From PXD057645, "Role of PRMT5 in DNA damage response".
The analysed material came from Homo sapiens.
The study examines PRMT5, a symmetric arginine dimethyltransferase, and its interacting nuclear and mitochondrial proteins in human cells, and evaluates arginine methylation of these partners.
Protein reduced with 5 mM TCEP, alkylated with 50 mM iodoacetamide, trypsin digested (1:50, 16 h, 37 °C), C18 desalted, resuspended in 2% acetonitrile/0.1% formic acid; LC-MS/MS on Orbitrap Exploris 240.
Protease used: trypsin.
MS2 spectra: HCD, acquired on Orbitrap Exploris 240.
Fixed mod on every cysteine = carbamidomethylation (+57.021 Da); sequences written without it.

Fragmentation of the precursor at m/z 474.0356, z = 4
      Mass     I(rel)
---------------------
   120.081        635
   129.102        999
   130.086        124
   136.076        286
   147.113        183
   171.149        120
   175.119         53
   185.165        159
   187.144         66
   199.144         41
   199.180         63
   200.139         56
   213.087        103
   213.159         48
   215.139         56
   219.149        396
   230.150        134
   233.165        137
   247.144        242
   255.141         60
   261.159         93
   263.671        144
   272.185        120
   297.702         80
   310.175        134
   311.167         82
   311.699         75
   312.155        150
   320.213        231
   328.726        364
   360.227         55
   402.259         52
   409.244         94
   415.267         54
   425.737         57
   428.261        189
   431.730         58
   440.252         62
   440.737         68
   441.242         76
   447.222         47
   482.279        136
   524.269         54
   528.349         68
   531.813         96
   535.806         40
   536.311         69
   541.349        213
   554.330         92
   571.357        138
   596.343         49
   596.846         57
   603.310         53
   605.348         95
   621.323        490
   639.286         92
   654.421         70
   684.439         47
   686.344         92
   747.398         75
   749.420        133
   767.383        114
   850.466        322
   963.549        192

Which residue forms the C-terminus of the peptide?
Lysine, K.

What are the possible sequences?
  KSKNILFVITKPDVYK 99%

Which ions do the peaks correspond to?
* 120.081 = Imm-F
* 129.102 = y1-H2O
* 130.086 = y1-NH3
* 136.076 = Imm-Y
* 147.113 = y1
* 185.165 = int VI-CO
* 187.144 = int IT-CO
* 213.087 = int PD
* 213.159 = int VI
* 215.139 = int IT
* 219.149 = int FV-CO
* 230.150 = int TK
* 233.165 = int LF-CO
* 247.144 = int FV
* 261.159 = int LF
* 310.175 = y2
* 311.167 = y5 2+
* 312.155 = int PDV
* 360.227 = int LFV
* 409.244 = y3
* 425.737 = y7 2+
* 440.252 = int KPDV
* 441.242 = b4-NH3
* 482.279 = y8 2+
* 524.269 = y4
* 531.813 = y9 2+
* 554.330 = b5-NH3
* 571.357 = b5
* 596.343 = y10-H2O 2+
* 596.846 = y10-H2O 2+ 13C
* 603.310 = y5-H2O
* 605.348 = y10 2+
* 621.323 = y5
* 684.439 = b6
* 749.420 = y6
* 850.466 = y7
* 963.549 = y8

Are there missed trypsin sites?
2 in total, after K1 and K3.

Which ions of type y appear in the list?
y1, y2, y3, y4, y5, y6, y7, y8, y9 and y10.

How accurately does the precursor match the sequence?
Against the calculated m/z of 474.0357, the error is -0.1 ppm.

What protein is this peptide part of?
Nascent polypeptide-associated complex subunit alpha (NACA, Q13765), residues 98 to 113 (other genes whose proteins hold it: 1).